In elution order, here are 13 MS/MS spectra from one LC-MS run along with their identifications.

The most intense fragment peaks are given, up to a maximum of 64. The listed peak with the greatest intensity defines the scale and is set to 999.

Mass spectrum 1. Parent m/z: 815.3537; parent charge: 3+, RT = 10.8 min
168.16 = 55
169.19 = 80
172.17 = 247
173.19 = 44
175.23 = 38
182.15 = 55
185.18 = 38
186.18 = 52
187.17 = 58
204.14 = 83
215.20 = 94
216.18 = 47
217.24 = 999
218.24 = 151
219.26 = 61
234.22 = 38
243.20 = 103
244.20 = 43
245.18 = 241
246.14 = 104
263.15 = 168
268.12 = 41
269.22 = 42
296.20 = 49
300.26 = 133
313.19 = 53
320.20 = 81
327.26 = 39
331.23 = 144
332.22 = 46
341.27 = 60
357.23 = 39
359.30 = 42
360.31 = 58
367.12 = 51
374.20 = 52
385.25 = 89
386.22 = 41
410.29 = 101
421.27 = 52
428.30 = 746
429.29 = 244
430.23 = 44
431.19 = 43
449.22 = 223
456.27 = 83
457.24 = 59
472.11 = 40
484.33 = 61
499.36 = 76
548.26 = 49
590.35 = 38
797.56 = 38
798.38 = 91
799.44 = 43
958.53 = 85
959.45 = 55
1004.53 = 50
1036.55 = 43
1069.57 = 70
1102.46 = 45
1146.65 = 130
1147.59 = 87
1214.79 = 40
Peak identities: a2 = 217.24, y2 = 234.22, b2 = 245.18, y3-H2O = 313.19, y3 = 331.23, b3 = 374.20, y4-H2O = 410.29, y4 = 428.30, y4 M+1 = 429.29, y5 = 499.36, y11 = 958.53, y11 M+1 = 959.45, y12-NH3 = 1069.57
Assignment: MLEGGDDVM[Oxidation]EHQQGSGGSNAPPSK
Chance of being right: 0.90
Runners-up: none in contention
Modified residues: oxidation on M9 | Observed mass: 2443.039 Da

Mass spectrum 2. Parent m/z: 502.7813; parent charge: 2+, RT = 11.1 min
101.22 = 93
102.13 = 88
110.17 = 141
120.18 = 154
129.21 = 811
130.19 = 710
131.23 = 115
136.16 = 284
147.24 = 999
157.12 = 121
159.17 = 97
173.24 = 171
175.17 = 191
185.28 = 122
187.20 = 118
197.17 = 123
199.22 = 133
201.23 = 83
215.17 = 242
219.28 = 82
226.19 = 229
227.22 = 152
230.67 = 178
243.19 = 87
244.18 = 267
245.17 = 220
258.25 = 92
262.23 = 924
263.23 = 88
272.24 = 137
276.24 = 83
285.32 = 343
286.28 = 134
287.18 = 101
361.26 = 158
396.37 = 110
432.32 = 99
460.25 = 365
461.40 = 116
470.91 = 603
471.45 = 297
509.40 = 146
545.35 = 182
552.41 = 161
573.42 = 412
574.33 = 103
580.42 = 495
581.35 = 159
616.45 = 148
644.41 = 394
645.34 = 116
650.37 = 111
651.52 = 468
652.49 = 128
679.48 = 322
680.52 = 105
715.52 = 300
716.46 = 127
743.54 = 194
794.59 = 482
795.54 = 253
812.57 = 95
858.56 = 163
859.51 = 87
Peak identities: a1 = 129.21, y1 = 147.24, b2-NH3 = 197.17, y2-H2O = 244.18, y2 = 262.23, a3 = 285.32, y3 = 361.26, y7++ = 396.37, y4 = 432.32, b4 = 460.25, b4 M+1 = 461.40, y5 = 545.35, b5 = 573.42, b5 M+1 = 574.33, b6 = 644.41, b6 M+1 = 645.34, b7 = 743.54, b8 = 858.56, b8 M+1 = 859.51
Assignment: RGVM[Oxidation]LAVDK
Chance of being right: 0.99
Runners-up: none in contention
Modified residues: oxidation on M4 | Observed mass: 1003.548 Da

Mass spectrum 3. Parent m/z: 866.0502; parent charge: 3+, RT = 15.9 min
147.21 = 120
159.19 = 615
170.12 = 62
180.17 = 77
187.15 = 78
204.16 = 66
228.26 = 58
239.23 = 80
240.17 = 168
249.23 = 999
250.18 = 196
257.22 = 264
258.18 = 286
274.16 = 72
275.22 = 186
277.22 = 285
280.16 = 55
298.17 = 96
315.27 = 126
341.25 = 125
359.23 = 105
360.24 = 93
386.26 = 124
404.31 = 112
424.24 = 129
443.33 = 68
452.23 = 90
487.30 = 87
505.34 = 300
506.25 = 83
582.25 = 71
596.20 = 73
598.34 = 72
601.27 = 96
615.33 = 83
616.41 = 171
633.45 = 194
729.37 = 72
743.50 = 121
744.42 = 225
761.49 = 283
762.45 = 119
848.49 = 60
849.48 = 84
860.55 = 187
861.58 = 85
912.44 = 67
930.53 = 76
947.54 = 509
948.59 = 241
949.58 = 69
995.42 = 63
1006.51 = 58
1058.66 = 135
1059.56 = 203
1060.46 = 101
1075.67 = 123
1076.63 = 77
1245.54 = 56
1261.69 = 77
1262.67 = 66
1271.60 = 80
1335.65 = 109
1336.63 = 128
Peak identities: y1 = 147.21, immonium W = 159.19, a2 = 249.23, y2-H2O = 257.22, y2-NH3 = 258.18, y2 = 275.22, b2 = 277.22, y3-H2O = 386.26, y3 = 404.31, b3 = 424.24, y4-H2O = 487.30, y4 = 505.34, y4 M+1 = 506.25, y5-H2O = 615.33, y5-NH3 = 616.41, y5 = 633.45, y6-H2O = 743.50, y6-NH3 = 744.42, y6 = 761.49, y6 M+1 = 762.45, y7 = 860.55, y7 M+1 = 861.58, y8-NH3 = 930.53, y8 = 947.54, y8 M+1 = 948.59, y9-NH3 = 1058.66, y9 = 1075.67, y9 M+1 = 1076.63, y10 = 1261.69, y10 M+1 = 1262.67, b11 = 1335.65
Assignment: YIM[Oxidation]DNSHQQSDWQSVQQTEQK
Chance of being right: 0.99
Runners-up: none in contention
Modified residues: oxidation on M3 | Observed mass: 2595.129 Da

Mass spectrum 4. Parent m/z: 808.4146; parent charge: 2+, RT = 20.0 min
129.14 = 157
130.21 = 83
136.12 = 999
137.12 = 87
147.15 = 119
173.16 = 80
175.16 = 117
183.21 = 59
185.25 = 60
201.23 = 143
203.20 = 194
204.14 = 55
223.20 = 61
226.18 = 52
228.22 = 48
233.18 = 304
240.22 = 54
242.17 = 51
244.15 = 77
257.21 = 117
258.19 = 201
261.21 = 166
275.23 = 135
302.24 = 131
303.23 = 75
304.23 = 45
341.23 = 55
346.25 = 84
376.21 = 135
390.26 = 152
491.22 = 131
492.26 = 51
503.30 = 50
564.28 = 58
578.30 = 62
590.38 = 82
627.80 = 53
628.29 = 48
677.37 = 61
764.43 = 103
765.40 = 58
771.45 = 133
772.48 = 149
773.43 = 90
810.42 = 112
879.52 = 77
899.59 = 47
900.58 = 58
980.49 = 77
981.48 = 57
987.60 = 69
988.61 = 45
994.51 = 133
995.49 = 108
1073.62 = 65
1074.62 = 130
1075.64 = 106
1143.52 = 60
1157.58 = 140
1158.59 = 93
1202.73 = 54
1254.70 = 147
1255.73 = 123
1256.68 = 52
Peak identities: y1 or a2 = 175.16, b2-H2O = 185.25, b2 = 203.20, y2-H2O = 244.15, b3 = 302.24, y4 = 390.26, y9 = 771.45, y11 = 899.59, y13 = 1073.62
Assignment: AMVLQSSGAPGAGVAGSR
Chance of being right: 0.90
Runners-up: none in contention
Modified residues: none | Observed mass: 1614.815 Da

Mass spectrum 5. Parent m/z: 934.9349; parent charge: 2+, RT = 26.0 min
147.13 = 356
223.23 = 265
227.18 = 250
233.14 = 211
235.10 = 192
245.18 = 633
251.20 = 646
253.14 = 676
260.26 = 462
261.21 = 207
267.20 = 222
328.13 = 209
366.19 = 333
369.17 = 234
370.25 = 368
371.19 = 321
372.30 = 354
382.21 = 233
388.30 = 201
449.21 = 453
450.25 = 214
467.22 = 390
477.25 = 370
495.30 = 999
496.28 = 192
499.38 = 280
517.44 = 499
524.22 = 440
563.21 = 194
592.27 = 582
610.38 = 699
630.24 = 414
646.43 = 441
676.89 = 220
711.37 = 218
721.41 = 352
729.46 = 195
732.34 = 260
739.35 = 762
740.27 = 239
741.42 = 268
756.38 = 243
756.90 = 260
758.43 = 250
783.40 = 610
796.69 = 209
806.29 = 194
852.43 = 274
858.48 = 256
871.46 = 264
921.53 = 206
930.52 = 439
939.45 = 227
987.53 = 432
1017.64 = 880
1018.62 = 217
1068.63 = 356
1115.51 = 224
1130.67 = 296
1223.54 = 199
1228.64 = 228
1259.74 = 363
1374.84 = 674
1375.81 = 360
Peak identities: y1 = 147.13, b2-H2O = 227.18, b2 = 245.18, y2 = 260.26, y3-H2O = 370.25, y3 = 388.30, b4-H2O = 477.25, b4 = 495.30, b4 M+1 = 496.28, y4-H2O = 499.38, y4 = 517.44, b5-H2O = 592.27, b5 = 610.38, y5 = 646.43, b11++ = 676.89, a6 = 711.37, b6-H2O = 721.41, b6 = 739.35, b6 M+1 = 740.27, b12++ = 741.42, y12++ = 756.38, y6 = 783.40, b7 = 852.43, b8-H2O = 921.53, y7 = 930.52, b8 = 939.45, y8 = 1017.64, y8 M+1 = 1018.62, y9 = 1130.67, b10 = 1223.54, y10 = 1259.74, y11 = 1374.84, y11 M+1 = 1375.81
Assignment: EDLHDEISFHEEQIK
Chance of being right: 0.99
Runners-up: none in contention
Modified residues: none | Observed mass: 1867.855 Da

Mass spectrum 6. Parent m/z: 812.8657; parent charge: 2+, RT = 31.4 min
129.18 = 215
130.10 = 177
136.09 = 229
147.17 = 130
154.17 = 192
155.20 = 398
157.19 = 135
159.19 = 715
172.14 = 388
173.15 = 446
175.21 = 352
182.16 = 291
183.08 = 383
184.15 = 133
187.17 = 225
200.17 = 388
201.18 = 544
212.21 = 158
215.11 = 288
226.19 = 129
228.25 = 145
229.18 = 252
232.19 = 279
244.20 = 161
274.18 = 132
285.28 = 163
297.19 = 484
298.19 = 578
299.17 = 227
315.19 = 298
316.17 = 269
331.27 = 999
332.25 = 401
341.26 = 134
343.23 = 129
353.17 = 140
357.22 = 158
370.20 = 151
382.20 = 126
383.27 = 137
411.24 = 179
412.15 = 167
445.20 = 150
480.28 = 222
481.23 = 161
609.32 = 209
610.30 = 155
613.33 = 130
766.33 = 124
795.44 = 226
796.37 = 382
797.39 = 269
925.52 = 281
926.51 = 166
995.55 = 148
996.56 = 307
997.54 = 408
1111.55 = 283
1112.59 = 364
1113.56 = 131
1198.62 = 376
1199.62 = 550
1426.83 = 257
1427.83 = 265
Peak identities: immonium Y = 136.09, y1-H2O = 157.19, immonium W = 159.19, a2 = 172.14, y1 = 175.21, b2-H2O = 182.16, b2-NH3 = 183.08, b2 = 200.17, y2 = 232.19, b3-H2O = 297.19, b3-NH3 = 298.19, b3 = 315.19, y3 = 331.27, b4-NH3 = 411.24, y5 = 609.32, b6-NH3 = 613.33, y6 = 795.44, y8 = 995.55
Assignment: QADLSDAEWYDVGR
Chance of being right: 0.99
Runners-up: none in contention
Modified residues: none | Observed mass: 1623.717 Da

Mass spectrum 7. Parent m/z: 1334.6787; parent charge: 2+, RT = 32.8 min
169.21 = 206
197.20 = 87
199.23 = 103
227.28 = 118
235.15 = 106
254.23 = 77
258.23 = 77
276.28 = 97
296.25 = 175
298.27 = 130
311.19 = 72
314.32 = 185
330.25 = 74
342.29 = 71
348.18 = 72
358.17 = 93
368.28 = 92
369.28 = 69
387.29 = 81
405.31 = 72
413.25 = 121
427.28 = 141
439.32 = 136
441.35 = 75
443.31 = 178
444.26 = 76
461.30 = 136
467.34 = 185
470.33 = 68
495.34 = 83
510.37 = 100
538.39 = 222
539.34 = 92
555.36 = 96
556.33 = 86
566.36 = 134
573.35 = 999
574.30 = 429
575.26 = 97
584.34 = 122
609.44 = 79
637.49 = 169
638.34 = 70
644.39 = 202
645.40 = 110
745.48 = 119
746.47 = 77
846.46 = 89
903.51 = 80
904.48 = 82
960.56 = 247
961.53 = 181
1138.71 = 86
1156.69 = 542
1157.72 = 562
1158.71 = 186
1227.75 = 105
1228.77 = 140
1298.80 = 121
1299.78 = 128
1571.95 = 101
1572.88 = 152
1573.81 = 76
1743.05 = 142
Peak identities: a2 = 199.23, b2 = 227.28, y2-H2O = 258.23, y2 = 276.28, b3-H2O = 296.25, b3 = 314.32, y3-H2O = 387.29, y3 = 405.31, b4-H2O = 443.31, b4 = 461.30, y5-H2O = 555.36, y5 = 573.35, y5 M+1 = 574.30, y6 = 644.39, y6 M+1 = 645.40, y7 = 745.48, y8 = 846.46, y9 = 903.51, y10 = 960.56, y10 M+1 = 961.53, y12-H2O = 1138.71, y12 = 1156.69, y13 = 1227.75, y14 = 1298.80, y17 = 1571.95
Assignment: LLSM[Oxidation]PVGGGVAVSADAAPVGGTTAPAEEK
Chance of being right: 0.99
Runners-up: none in contention
Modified residues: oxidation on M4 | Observed mass: 2667.343 Da

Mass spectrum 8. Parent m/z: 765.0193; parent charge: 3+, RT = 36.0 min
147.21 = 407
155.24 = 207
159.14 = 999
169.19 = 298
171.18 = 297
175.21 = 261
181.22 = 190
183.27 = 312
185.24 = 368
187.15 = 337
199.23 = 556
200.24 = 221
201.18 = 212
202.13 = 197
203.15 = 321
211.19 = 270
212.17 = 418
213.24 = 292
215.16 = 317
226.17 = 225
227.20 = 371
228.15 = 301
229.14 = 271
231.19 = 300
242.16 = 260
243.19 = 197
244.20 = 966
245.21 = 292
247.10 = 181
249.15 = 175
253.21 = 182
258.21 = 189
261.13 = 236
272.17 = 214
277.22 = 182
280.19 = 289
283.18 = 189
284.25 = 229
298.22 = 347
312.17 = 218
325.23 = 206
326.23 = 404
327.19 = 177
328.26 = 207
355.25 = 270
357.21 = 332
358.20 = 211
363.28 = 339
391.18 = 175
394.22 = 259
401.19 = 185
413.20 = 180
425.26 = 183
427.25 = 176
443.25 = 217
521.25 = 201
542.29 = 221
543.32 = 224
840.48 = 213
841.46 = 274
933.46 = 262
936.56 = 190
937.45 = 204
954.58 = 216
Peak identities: y1 = 147.21, immonium W = 159.14, a2 = 171.18, b2-H2O = 181.22, b2 = 199.23, y2-H2O = 226.17, y2 = 244.20, b3-H2O = 280.19, b3 = 298.22, y3 = 357.21, b4 = 427.25, y4 = 543.32, b9 = 933.46, y7 = 936.56
Assignment: TPVEM[Oxidation]GTSNPNNVDYDWLPK
Chance of being right: 0.90
Runners-up: none in contention
Modified residues: oxidation on M5 | Observed mass: 2292.036 Da

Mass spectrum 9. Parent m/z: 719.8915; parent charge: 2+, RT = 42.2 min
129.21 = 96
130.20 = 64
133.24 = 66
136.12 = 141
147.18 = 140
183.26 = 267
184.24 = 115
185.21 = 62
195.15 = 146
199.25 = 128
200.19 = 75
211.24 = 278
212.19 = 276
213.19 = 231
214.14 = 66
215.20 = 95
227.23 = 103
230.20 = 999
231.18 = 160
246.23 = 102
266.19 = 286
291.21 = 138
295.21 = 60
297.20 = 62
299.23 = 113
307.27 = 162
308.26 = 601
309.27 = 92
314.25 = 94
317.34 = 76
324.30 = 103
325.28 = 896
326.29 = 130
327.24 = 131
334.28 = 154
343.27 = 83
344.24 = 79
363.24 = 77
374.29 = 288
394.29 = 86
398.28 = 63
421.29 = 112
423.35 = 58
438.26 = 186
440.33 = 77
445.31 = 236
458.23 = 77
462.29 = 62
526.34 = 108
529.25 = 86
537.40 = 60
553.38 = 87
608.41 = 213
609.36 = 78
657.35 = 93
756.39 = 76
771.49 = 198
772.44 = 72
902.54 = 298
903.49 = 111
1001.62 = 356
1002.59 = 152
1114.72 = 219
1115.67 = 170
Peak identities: y1-H2O = 129.21, immonium Y = 136.12, y1 = 147.18, b2-NH3 = 195.15, b2 = 212.19, y2 = 246.23, a3 = 297.20, y3-H2O = 299.23, b3-H2O = 307.27, b3-NH3 = 308.26, y3 = 317.34, b3 = 325.28, y4 = 374.29, b4-NH3 = 421.29, b4 = 438.26, y5 = 445.31, b5 = 537.40, y6 = 608.41, y6 M+1 = 609.36, y7 = 771.49, y7 M+1 = 772.44, y8 = 902.54, y8 M+1 = 903.49, y9 = 1001.62, y9 M+1 = 1002.59, y10 = 1114.72, y10 M+1 = 1115.67
Assignment: NPIIVMYYAGAVK
Chance of being right: 0.99
Runners-up: none in contention
Modified residues: none | Observed mass: 1437.768 Da

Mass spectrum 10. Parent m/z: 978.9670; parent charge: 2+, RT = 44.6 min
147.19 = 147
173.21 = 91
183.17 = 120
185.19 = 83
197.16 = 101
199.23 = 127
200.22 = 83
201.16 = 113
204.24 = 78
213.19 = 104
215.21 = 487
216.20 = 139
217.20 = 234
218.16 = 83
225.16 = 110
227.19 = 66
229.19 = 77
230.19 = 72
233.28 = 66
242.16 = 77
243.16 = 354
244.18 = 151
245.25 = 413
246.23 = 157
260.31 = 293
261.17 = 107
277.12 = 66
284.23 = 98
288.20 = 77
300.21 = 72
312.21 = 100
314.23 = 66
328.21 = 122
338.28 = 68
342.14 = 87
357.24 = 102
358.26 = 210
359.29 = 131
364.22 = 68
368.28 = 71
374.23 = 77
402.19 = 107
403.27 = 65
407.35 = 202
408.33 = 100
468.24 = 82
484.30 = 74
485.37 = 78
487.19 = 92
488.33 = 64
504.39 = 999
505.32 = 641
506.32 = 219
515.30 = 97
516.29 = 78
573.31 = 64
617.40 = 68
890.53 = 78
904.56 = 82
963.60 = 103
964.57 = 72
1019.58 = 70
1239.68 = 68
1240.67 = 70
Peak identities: y1 = 147.19, a2 = 215.21, b2-H2O = 225.16, y2-H2O = 242.16, b2 = 243.16, y2 = 260.31, a3 = 328.21, b3-H2O = 338.28, y3 = 407.35, y4 = 504.39, y5 = 617.40
Assignment: ELLSEM[Oxidation]GYDGDNIPFIK
Chance of being right: 0.90
Runners-up: none in contention
Modified residues: oxidation on M6 | Observed mass: 1955.919 Da

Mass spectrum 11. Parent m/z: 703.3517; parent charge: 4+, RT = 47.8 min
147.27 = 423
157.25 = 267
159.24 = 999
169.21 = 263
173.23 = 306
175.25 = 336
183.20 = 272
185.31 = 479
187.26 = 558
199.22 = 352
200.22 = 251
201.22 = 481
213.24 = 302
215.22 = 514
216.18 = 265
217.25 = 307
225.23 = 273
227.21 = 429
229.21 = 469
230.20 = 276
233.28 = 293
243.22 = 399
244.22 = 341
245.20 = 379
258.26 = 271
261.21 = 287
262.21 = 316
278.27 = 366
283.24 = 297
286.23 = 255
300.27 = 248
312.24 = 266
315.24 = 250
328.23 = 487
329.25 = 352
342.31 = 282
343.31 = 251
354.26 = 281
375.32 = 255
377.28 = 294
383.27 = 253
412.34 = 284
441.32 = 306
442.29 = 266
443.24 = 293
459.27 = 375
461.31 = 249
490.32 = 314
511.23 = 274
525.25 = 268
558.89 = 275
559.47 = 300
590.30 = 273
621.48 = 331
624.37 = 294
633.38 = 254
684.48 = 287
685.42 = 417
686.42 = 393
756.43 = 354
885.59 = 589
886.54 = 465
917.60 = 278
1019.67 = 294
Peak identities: y1 = 147.27, immonium W = 159.24, a2 = 215.22, b2-H2O = 225.23, b2 = 243.22, y2-NH3 = 261.21, y2 = 278.27, a3 = 286.23, y3 = 377.28, y4 = 490.32, b7-H2O = 624.37, y8 = 885.59, y19++ = 1019.67
Assignment: LEAGATVMVWSADIGASHEPPSNIVMK
Chance of being right: 0.90
Runners-up: none in contention
Modified residues: none | Observed mass: 2809.378 Da

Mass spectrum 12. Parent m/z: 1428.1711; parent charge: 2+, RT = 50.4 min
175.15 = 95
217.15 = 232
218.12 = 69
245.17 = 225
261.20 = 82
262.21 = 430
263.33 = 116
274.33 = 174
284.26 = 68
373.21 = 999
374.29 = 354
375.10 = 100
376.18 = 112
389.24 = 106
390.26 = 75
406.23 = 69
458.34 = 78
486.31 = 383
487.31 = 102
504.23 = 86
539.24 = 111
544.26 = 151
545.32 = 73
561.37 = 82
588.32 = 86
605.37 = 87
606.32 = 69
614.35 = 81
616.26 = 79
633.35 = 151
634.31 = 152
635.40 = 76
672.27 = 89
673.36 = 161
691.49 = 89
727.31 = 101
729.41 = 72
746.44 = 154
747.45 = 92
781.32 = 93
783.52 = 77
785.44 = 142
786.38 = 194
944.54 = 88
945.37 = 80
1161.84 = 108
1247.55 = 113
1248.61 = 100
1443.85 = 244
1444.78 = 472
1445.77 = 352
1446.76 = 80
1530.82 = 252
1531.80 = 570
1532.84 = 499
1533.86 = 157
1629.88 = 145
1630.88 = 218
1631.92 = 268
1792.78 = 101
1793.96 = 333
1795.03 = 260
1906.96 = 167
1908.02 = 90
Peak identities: y1 = 175.15, y2-NH3 = 245.17, y2 = 262.21, y3 = 376.18, y4 = 539.24, b5-H2O = 544.26, b5-H2O M+1 = 545.32, b6-H2O = 672.27, b6-NH3 = 673.36, y6 = 781.32, b7-H2O = 785.44, b7-NH3 = 786.38, y7 = 944.54, y10 = 1247.55, y10 M+1 = 1248.61, y12 = 1443.85, y13 = 1530.82, y14 = 1629.88, y15 = 1792.78
Assignment: EGMPFQLFLYVSPVSSEYNQYNSR
Chance of being right: 0.90
Runners-up: none in contention
Modified residues: none | Observed mass: 2854.328 Da

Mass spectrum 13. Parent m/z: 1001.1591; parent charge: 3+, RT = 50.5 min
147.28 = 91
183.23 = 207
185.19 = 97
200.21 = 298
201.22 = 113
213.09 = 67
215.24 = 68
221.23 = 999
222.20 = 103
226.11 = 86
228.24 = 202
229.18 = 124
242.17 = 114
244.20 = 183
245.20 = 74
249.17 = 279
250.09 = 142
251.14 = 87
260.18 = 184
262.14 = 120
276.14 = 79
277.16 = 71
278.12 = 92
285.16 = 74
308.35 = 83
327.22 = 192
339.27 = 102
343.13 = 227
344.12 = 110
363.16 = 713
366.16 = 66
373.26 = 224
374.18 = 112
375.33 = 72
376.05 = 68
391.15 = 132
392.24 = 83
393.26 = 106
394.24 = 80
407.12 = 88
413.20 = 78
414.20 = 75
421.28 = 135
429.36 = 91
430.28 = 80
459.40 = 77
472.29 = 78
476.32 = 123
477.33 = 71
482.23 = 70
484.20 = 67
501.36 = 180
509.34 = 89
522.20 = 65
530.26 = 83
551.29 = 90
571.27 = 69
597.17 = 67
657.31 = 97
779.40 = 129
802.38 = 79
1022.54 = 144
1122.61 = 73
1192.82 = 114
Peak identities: a2 = 221.23, y2-H2O = 242.17, b2 = 249.17, y2 = 260.18, b3 = 363.16, y3 = 373.26, b4 = 476.32, y4 = 501.36, y6 = 779.40, y8 = 1022.54
Assignment: TFNLVENLDNYNDKEAVNEFMQLLK
Chance of being right: 0.90
Runners-up: none in contention
Modified residues: none | Observed mass: 3000.455 Da

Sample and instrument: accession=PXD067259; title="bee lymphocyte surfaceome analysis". Biological source: Apis mellifera. Sample conditions: material: hemocytes; extract: cell-surface tryptic shaving peptides. Cleavage enzyme: trypsin. Instrument = Orbitrap Exploris 240; fragmentation = HCD. Fragments were measured at unit resolution, so match them within 0.5 m/z.